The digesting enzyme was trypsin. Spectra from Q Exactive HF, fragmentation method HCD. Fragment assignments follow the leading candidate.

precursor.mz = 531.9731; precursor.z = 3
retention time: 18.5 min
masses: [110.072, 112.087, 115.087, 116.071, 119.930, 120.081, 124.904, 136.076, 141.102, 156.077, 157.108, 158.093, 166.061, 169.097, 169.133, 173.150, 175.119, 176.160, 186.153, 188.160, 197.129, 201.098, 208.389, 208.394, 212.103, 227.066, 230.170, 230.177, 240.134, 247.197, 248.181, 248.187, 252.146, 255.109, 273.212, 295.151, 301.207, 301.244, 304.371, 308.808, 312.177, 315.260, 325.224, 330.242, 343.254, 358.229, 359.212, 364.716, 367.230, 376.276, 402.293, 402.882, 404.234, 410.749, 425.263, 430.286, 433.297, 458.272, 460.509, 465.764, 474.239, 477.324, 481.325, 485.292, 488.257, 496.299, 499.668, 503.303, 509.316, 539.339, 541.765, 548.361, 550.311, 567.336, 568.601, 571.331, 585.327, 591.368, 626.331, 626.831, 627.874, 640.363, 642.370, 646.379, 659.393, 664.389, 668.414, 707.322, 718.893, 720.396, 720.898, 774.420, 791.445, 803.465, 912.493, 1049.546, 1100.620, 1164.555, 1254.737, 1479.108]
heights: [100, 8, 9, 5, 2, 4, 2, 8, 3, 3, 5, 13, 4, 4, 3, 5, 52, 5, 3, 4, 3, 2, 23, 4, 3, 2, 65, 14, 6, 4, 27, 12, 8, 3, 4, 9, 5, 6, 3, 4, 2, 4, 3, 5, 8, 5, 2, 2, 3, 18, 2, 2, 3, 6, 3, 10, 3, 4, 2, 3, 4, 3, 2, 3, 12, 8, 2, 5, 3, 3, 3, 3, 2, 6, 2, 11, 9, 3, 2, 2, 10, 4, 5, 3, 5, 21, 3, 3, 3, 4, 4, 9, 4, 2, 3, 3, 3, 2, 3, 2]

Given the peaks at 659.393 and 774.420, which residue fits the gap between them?
The residue mass of aspartate (D) is 115.027, which matches the gap of 115.027.

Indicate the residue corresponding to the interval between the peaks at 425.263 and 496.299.
The residue mass of alanine (A) is 71.037, which matches the gap of 71.036.

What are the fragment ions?
mz,ion
175.12,y_1
312.18,y_2
425.26,y_3
496.30,y_4
567.34,y_5
664.39,y_6
410.75,y_7 2+
626.33,y_11 2+
343.25,b_1
430.29,b_2
659.39,b_4
774.42,b_5
465.76,b_6 2+
585.33,b_9 2+
157.11,y_1-H2O
158.09,y_1-NH3
295.15,y_2-NH3
550.31,y_5-NH3
803.47,y_7-NH3
642.37,b_4-NH3
315.26,a_1
402.29,a_2
240.13,PAA internal
110.07,imm. H
112.09,imm. R-NH3
230.17,whole tag
626.83,y_11 2+ iso1

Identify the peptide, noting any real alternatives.
[TMT6plex]-LSTQDRPAAIHR
Confidence: confident, 99%
Lower-ranked matches: none in contention